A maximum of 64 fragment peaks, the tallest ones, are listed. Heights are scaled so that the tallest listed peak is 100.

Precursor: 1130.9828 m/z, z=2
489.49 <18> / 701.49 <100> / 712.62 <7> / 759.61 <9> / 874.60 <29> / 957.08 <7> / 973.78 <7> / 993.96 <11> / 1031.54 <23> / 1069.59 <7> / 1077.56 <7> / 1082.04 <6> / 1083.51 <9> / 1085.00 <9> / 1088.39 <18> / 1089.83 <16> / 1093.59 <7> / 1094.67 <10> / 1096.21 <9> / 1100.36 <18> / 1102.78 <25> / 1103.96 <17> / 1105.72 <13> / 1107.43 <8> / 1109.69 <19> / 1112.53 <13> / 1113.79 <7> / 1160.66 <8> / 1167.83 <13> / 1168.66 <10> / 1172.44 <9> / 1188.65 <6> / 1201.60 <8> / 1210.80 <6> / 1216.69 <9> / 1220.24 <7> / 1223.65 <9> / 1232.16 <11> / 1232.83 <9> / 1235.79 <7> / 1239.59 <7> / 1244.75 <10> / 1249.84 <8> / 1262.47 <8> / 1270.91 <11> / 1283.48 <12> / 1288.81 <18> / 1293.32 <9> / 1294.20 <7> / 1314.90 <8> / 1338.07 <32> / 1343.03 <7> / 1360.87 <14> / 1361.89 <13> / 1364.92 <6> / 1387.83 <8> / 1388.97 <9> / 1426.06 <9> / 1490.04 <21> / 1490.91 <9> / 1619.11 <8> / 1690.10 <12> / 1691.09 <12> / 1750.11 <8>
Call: AEGAGGEAEEEEEVDETGVEPK
Confidence: 0.90
PTMs: none; Calculated mass: 2259.9503 Da; Share of listed intensity explained: 26%; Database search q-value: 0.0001; Protein match: NAC-A/B domain-containing protein (SELMODRAFT_102471, D8RVN1); Residues: 157-178; Protein's organism: Selaginella moellendorffii; Observed mass: 2259.951 Da
Interpreted peaks:
489.49 <18> ? / 701.49 <100> ? / 712.62 <7> ? / 759.61 <9> y7+ / 874.60 <29> y8+ / 957.08 <7> ? / 973.78 <7> y9+ / 993.96 <11> ? / 1031.54 <23> ? / 1069.59 <7> ? / 1077.56 <7> ? / 1082.04 <6> ? / 1083.51 <9> ? / 1085.00 <9> ? / 1088.39 <18> ? / 1089.83 <16> ? / 1093.59 <7> ? / 1094.67 <10> ? / 1096.21 <9> ? / 1100.36 <18> ? / 1102.78 <25> y10+ / 1103.96 <17> y10+ isotope / 1105.72 <13> ? / 1107.43 <8> ? / 1109.69 <19> ? / 1112.53 <13> ? / 1113.79 <7> ? / 1160.66 <8> ? / 1167.83 <13> ? / 1168.66 <10> ? / 1172.44 <9> ? / 1188.65 <6> ? / 1201.60 <8> ? / 1210.80 <6> ? / 1216.69 <9> ? / 1220.24 <7> ? / 1223.65 <9> ? / 1232.16 <11> ? / 1232.83 <9> ? / 1235.79 <7> ? / 1239.59 <7> ? / 1244.75 <10> ? / 1249.84 <8> ? / 1262.47 <8> ? / 1270.91 <11> ? / 1283.48 <12> ? / 1288.81 <18> b13+ / 1293.32 <9> ? / 1294.20 <7> ? / 1314.90 <8> ? / 1338.07 <32> ? / 1343.03 <7> y12-H2O+ / 1360.87 <14> y12+ / 1361.89 <13> y12+ isotope / 1364.92 <6> ? / 1387.83 <8> b14+ / 1388.97 <9> ? / 1426.06 <9> ? / 1490.04 <21> y13+ / 1490.91 <9> y13+ isotope / 1619.11 <8> y14+ / 1690.10 <12> y15+ / 1691.09 <12> y15+ isotope / 1750.11 <8> ?

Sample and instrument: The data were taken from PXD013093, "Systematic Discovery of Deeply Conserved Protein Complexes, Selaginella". The sample derives from Selaginella moellendorffii. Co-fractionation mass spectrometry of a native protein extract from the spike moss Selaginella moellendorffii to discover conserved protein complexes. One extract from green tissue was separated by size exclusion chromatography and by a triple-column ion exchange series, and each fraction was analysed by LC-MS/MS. Sample details: run type: fraction series; material: green tissue; extract: native protein extract, size exclusion chromatography; fraction: SEC fraction 26. Enzymatic digestion was performed using trypsin. Instrument = Orbitrap Fusion Lumos. Fragments were measured at unit resolution, so match them within 0.5 m/z.